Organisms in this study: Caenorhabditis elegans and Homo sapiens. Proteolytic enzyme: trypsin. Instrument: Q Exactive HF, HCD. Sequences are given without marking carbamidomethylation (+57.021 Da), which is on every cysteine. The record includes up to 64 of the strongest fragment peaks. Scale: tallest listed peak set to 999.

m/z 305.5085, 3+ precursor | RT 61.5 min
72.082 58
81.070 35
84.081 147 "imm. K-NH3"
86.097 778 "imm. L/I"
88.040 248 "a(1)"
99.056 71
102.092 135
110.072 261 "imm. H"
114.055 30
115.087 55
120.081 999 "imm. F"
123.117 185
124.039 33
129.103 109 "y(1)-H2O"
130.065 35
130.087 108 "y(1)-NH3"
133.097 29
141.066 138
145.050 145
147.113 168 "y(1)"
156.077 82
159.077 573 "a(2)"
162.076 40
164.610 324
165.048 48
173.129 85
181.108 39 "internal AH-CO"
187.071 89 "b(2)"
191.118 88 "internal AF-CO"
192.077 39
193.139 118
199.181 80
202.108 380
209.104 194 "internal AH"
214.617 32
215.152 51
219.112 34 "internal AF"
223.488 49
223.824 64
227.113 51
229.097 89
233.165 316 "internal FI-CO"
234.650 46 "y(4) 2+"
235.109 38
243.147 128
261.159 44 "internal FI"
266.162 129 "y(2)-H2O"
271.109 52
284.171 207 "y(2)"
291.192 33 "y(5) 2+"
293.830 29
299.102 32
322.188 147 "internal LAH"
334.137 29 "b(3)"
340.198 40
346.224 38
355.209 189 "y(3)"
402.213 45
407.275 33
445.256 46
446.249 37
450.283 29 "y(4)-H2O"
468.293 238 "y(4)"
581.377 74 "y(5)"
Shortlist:
1. DAFILAHK: 99%
Calculated monoisotopic mass: 913.5022 Da
Precursor mass error: +1.7 ppm
Backbone bonds with an ion: 6 of 7
Protein's organism: Caenorhabditis elegans